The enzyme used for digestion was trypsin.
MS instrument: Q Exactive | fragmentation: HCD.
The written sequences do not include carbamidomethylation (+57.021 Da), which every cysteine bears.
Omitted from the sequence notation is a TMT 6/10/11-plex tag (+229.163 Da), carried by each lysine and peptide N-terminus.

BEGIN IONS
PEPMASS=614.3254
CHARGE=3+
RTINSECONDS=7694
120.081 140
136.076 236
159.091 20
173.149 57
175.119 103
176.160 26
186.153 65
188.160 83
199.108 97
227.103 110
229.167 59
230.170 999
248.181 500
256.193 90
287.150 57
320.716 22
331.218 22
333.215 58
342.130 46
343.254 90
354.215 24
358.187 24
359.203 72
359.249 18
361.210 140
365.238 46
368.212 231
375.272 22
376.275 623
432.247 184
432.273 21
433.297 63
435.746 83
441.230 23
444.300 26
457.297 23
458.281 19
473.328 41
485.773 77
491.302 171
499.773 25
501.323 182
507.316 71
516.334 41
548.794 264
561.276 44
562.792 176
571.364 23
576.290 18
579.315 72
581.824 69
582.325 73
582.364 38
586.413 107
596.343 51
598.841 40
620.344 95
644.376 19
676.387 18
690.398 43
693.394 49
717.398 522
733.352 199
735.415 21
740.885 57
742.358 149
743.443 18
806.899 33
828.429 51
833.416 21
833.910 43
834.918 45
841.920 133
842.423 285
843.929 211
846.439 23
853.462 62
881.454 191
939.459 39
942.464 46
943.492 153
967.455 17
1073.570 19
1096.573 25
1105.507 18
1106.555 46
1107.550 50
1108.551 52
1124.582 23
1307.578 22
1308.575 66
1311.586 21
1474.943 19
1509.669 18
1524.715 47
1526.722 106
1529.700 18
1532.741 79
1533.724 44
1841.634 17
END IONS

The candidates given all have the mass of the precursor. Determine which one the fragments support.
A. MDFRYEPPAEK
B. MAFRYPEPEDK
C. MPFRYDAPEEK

(B)

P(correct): 99%
Peak assignments:
| m/z | ion |
|---|---|
| 120.081 | immonium F |
| 136.076 | immonium Y |
| 230.170 | whole tag |
| 333.215 | a1 |
| 342.130 | PED internal |
| 359.203 | y4 2+ |
| 359.249 | y1-NH3 |
| 361.210 | b1 |
| 368.212 | b4 2+ |
| 376.275 | y1 |
| 432.247 | b2 |
| 441.230 | b5-NH3 2+ |
| 491.302 | y2 |
| 562.792 | b7 2+ |
| 579.315 | b3 |
| 620.344 | y3 |
| 717.398 | y4 |
| 733.352 | b10 2+ |
| 735.415 | b4 |
| 740.885 | y10 2+ |
| 828.429 | y5-H2O |
| 846.439 | y5 |
| 881.454 | b5-NH3 |
| 943.492 | y6 |
| 1096.573 | a7 |
| 1106.555 | y7 |
| 1107.550 | b7-NH3 |
| 1108.551 | b7-NH3 isotope |
| 1124.582 | b7 |